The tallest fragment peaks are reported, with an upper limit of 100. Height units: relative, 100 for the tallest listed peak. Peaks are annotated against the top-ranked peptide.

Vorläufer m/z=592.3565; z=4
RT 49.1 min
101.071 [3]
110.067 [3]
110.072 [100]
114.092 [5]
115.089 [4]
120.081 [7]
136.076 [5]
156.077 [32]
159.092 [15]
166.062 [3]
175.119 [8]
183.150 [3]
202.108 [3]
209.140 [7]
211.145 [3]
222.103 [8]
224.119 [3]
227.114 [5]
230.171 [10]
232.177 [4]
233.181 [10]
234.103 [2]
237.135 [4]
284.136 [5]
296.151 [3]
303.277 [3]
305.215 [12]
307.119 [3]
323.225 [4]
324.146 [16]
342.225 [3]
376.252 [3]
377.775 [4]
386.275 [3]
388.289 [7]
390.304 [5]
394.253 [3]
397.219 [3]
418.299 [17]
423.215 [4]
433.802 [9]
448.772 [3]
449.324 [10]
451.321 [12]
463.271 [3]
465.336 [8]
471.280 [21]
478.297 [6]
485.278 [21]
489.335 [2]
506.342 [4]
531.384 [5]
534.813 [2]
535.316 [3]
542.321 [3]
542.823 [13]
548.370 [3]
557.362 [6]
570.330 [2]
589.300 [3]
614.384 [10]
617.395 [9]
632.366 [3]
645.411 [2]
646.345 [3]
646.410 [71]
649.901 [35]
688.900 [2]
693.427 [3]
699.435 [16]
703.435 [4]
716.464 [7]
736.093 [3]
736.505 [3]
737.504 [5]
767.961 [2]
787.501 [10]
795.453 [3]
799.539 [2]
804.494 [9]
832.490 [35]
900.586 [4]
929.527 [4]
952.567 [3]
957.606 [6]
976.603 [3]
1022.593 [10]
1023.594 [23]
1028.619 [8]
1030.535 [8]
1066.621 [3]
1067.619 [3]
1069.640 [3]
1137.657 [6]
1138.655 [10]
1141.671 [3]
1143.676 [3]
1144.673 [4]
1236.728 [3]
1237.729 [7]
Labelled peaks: -
Possible sequences: no peptide assigned
Measured neutral mass: 2365.397 Da

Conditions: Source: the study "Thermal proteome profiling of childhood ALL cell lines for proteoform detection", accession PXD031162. The sample was taken from Homo sapiens. Sample details: material: cells; health: childhood B cell precursor acute lymphoblastic leukemia; extract: soluble protein after heat treatment; fraction: 55. The digestion used trypsin. Spectra from Q Exactive HF, fragmentation method HCD.